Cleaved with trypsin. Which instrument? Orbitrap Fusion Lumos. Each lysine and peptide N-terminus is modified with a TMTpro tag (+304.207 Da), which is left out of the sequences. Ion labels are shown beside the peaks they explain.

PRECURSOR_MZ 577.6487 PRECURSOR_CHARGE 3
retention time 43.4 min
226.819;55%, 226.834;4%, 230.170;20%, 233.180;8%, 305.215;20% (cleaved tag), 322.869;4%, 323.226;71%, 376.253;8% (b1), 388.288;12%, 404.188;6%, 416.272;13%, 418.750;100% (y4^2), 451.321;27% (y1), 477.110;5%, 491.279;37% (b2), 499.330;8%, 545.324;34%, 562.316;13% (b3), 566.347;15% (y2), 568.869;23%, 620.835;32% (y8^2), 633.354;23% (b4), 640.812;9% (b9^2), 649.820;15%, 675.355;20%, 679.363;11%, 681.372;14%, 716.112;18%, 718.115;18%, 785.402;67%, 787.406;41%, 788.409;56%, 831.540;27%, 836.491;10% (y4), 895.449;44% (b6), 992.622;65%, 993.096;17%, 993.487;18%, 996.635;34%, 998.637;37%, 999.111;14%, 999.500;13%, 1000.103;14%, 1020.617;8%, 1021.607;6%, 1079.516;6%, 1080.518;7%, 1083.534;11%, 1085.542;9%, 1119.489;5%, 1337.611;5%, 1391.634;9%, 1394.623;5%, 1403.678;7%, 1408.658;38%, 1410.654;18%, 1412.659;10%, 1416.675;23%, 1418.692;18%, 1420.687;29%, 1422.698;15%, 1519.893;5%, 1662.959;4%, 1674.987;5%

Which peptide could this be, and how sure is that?
- ADAAFDNRDK	0.99

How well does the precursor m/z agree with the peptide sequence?
The theoretical m/z is 577.6488, which gives an error of -0.1 ppm.

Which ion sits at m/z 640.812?
That's b9^2 at m/z 640.812, in other words the first 9 residues (ADAAFDNRD), charge 2+.